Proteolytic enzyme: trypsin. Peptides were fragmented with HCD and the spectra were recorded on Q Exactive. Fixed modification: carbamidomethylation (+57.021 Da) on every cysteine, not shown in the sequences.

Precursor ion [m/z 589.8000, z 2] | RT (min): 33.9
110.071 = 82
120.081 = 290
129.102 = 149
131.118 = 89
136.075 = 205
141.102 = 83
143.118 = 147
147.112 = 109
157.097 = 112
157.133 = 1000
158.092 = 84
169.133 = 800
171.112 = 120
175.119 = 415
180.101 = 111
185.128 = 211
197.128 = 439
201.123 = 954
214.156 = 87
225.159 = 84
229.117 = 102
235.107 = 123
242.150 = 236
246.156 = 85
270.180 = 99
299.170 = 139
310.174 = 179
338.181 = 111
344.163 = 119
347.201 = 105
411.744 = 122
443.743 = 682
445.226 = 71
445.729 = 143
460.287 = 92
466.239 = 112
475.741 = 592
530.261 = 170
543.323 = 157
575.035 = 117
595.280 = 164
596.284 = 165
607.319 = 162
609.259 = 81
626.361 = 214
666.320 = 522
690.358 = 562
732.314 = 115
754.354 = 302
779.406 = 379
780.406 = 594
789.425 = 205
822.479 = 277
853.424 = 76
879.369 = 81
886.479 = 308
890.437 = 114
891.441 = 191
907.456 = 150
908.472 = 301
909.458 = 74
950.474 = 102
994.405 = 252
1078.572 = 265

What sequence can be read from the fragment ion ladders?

Neutral precursor mass: 1177.585 Da, from m/z 589.8000 at charge 2+.

y series, read from the C-terminus, starting from water plus a proton (19.018):
y1 175.119: +156.101 = R
y2 246.156: +71.037 = A
y3 347.201: +101.045 = T
y4 460.287: +113.086 = L/I
y5 607.319: +147.032 = M(+15.99)
y6 754.354: +147.035 = M(+15.99)
y7 853.424: +99.070 = V
y8 950.474: +97.050 = P
End of the y ladder to MH+: 228.12 = tentatively D + L/I, or E + V, order unknown

Reading, N- to C-terminus: <gap 228.12>PVM[+15.9949]M[+15.9949]LTAR (unresolved stretches are given as masses). L is written for L/I.

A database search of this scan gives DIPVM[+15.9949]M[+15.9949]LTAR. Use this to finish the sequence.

228.12 Da is DI, whose residues add up to 228.111.
The peptide's calculated mass is 1177.584 Da.

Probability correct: 99%
Fragment annotation: 158.092 [y1-NH3], 175.119 [y1], 201.123 [a2], 229.117 [b2], 246.156 [y2], 344.163 [int. PVM[+15.9949]], 347.201 [y3], 443.743 [y8-CH4SO(2+)], 460.287 [y4], 475.741 [y8(2+)], 543.323 [y5-CH4SO], 607.319 [y5], 690.358 [y6-CH4SO], 754.354 [y6], 789.425 [y7-CH4SO], 853.424 [y7], 886.479 [y8-CH4SO], 950.474 [y8]